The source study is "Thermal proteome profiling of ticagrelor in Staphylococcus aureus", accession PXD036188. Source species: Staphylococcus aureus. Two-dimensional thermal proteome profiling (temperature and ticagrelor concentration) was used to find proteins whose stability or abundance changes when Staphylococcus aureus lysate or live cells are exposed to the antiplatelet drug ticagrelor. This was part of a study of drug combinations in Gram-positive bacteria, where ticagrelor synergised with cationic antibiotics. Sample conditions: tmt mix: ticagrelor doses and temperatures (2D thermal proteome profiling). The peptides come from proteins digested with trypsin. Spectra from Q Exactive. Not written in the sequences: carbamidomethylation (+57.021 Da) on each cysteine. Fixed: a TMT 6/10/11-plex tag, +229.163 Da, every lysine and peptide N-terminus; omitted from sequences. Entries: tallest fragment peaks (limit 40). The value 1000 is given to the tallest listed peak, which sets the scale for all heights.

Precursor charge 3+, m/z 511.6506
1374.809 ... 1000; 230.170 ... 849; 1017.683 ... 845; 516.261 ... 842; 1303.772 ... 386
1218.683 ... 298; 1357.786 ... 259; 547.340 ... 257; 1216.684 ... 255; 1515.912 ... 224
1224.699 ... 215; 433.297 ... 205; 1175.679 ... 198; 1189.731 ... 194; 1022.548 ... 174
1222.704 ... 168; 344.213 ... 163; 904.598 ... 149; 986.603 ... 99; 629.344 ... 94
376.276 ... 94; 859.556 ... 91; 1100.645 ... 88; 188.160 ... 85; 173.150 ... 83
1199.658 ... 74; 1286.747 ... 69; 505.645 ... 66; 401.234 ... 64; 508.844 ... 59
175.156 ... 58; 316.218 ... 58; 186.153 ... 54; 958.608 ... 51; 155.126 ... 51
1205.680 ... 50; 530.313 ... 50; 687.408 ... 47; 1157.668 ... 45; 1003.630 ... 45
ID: NGDIKNGK (prob. 99%)
PTMs: only the fixed ones | Calculated monoisotopic mass: 1531.9291 Da | Precursor error: +0.6 ppm | Matched intensity: 52% | Cleavages seen: 7 of 7 | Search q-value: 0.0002 | Observed mass: 1531.930 Da
Fragment annotation: tag ion 230.170; a1 316.218; b1 344.213; y1 376.276; b2 401.234; y2 433.297; p-H2O+++ 505.645; b3 516.261; y3-NH3 530.313; y3 547.340; b4 629.344; y4 904.598; a5 958.608; b5 986.603; y5 1017.683; b6 1100.645; b7 1157.668; y7 1189.731